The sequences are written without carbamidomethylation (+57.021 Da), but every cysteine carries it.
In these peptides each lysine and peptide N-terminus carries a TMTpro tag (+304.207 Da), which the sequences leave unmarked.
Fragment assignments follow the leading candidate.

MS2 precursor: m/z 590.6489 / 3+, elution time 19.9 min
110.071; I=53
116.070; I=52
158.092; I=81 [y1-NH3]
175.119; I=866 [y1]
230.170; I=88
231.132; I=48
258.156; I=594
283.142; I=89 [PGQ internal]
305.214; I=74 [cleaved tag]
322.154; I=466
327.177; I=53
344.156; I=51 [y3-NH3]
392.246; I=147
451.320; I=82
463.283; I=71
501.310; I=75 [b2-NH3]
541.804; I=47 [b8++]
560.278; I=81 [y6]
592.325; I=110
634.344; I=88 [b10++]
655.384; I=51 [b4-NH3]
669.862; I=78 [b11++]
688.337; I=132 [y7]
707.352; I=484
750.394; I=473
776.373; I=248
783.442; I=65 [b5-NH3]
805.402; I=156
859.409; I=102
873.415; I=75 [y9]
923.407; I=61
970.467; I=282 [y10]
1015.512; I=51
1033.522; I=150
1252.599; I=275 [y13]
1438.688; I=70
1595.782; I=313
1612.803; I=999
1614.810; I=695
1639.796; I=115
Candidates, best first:
  GRPGQPGQQGAAGER [0.99]
PTMs: only the fixed ones
Elemental formula: C66[13C]7H121N25[15N]2O24
Theoretical neutral mass: 1768.9253 Da
Mass error: -0.3 ppm
Backbone bonds with an ion: 8 of 14
Protein's organism: Mus musculus
Order not fixed by the main ion series: G1-R2, P3-Q5, G7-Q8, A12-E14

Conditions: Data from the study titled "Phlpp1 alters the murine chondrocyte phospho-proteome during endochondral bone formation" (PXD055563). Origin (species): Mus musculus. Experimental condition: material: chondrocytes; extract: total protein (unenriched); fraction: 04. Proteins were subjected to digestion with trypsin. The mass spectrometer used for acquisition was Orbitrap Fusion Lumos.